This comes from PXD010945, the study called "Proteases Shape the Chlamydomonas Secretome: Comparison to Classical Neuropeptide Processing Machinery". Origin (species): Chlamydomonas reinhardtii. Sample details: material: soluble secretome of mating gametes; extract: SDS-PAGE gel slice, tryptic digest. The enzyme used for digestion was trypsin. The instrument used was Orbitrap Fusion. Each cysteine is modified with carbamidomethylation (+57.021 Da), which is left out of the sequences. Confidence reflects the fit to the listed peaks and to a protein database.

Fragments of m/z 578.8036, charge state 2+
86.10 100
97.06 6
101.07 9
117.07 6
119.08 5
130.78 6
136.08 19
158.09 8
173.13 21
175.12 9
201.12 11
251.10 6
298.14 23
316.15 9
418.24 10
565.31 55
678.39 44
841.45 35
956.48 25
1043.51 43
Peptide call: LSDYLFTAAR, probability 99%
Molecular formula: C53H81N13O16 | Bond coverage: 7 of 9
What each peak is: {"imm. L/I": 86.10, "imm. Y": 136.08, "y_1-NH3+": 158.09, "a_2+": 173.13, "y_1+": 175.12, "b_2+": 201.12, "b_3-H2O+": 298.14, "b_3+": 316.15, "y_4+": 418.24, "y_5+": 565.31, "y_6+": 678.39, "y_7+": 841.45, "y_8+": 956.48, "y_9+": 1043.51}